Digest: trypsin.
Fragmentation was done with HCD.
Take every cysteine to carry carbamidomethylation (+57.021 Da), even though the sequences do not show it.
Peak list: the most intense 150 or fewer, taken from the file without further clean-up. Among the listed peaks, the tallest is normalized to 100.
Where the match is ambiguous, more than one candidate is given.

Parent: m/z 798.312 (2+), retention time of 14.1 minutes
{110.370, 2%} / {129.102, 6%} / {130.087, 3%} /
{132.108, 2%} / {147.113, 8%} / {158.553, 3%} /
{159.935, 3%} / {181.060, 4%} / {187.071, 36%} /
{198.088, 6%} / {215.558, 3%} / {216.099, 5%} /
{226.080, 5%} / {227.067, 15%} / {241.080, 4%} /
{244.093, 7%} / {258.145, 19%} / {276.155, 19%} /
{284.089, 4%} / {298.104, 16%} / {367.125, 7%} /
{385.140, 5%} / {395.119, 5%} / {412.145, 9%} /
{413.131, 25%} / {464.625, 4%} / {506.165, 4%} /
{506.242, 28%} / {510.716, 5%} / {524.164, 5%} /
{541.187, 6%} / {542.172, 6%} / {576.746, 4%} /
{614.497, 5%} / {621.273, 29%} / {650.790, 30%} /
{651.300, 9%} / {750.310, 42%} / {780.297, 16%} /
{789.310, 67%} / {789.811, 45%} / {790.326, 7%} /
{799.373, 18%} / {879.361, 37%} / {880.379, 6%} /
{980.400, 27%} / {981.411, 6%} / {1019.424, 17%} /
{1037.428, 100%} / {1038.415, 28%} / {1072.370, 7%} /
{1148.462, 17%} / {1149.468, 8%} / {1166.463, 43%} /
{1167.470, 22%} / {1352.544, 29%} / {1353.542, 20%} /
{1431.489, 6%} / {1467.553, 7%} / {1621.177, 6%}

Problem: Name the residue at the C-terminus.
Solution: Residue: lysine (K).

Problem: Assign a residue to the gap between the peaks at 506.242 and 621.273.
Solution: They sit 115.031 apart, and that matches aspartate (D) (residue mass 115.027).

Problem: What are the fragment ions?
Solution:
147.113  y1 +K
276.155  y2 +E
506.242  y4 +TE
621.273  y5 +D
750.310  y6 +E
879.361  y7 +E
980.400  y8 +T
1037.428  y9 +G
1166.463  y10 +E
1352.544  y12 +GE
1467.553  y13 +D
244.093  b2 +QD
129.102  y1-H2O
130.087  y1-NH3
258.145  y2-H2O
1019.424  y9-H2O
1148.462  y10-H2O
226.080  b2-H2O
227.067  b2-NH3
284.089  b3-NH3
412.145  b4-H2O
413.131  b4-NH3
541.187  b5-H2O
542.172  b5-NH3
1072.370  b10-H2O
1431.489  b13-H2O
216.099  a2
789.310  parent-H2O++
187.071  int GE
789.811  parent-H2O++ iso1
981.411  y8 iso1
1149.468  y10-H2O iso1
1167.470  y10 iso1
1353.542  y12 iso1

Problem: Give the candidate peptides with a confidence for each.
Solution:
1. QDGEEGTEEDTEEK - almost certain, 99%

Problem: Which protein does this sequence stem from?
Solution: E3 ubiquitin-protein ligase Arkadia (RNF111, Q6ZNA4), residues 928 to 941.

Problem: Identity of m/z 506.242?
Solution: m/z 506.242 is due to y4, that is, the last 4 residues (TEEK), charge 1+.

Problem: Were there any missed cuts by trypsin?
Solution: No missed cleavages.